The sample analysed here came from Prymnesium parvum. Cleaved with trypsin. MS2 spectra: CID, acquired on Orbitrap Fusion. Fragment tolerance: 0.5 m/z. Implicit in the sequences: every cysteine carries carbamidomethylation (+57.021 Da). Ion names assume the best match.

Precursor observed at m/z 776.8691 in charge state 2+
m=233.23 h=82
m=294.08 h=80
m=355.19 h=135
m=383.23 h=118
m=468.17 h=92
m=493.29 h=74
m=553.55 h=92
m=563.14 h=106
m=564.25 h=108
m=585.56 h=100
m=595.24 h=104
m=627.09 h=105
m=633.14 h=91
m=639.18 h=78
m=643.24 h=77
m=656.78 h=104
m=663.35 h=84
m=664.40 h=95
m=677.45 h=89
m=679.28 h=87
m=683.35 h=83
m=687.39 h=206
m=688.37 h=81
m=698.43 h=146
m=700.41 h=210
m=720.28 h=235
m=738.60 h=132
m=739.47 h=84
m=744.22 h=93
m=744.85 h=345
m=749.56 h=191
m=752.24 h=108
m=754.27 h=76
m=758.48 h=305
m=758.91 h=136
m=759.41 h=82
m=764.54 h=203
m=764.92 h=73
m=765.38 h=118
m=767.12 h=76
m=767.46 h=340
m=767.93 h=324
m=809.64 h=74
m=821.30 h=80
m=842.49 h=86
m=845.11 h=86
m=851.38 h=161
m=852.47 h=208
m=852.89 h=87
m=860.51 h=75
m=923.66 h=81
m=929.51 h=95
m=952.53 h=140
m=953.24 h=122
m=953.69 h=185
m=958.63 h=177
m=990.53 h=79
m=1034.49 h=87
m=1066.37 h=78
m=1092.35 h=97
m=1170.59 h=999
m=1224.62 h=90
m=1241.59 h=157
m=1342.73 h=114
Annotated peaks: b3-H2O (294.08); a4 (355.19); b4 (383.23); b6 (595.24); y6 (698.43); precursor-H2O++ (767.46); y8 (958.63); y10 (1170.59); y11-NH3 (1224.62); y11 (1241.59); y12 (1342.73)
First choice: LPTAPDLFGSM[Oxidation]EMK
Probability: 50%
Also possible: LPTAPDLFGSMEM[Oxidation]K 45%
From protein: Uncharacterized protein (AB1Y20_008381, A0AB34IT27) | Protein positions: 9-22 | Organism: Prymnesium parvum